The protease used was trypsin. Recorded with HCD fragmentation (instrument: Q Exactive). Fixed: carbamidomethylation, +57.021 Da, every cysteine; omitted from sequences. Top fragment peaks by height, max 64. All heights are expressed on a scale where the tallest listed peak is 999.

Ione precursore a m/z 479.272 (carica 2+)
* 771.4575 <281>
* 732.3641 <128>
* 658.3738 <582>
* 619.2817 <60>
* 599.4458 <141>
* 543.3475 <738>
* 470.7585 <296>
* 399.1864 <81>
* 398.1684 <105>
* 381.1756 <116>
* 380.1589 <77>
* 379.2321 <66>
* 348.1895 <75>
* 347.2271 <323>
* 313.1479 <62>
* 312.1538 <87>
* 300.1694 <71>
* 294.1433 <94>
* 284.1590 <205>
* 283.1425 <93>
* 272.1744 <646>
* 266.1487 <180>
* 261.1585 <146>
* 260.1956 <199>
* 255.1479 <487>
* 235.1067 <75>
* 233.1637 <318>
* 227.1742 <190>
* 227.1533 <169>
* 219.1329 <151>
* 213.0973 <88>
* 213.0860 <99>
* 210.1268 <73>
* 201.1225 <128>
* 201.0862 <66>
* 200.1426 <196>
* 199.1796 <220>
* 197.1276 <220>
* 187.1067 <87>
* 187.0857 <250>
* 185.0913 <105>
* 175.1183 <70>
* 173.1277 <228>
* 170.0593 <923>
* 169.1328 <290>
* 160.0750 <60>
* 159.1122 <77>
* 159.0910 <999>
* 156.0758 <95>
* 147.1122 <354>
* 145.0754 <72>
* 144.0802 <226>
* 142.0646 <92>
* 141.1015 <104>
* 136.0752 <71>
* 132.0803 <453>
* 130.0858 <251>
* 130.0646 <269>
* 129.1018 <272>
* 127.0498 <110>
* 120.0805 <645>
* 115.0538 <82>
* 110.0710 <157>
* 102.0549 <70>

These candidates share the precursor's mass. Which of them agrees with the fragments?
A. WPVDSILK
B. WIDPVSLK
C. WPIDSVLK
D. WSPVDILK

The answer is B, WIDPVSLK. Match counts for b and y ions: 3 for A, 8 for B, 3 for C and 3 for D.

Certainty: secure, 99%
Peak identities:
ion	m/z
y(1)	147.11
y(2)	260.20
y(3)	347.23
y(5)	543.35
y(5)^2+	272.17
y(6)	658.37
y(7)	771.46
b(2)	300.17
y(1)-H2O	129.10
y(1)-NH3	130.09
prec-NH3^2+	470.76
int. PVS-H2O	266.15
int. PVS	284.16
int. DPV	312.15
int. DPVS	399.19
Imm-W	159.09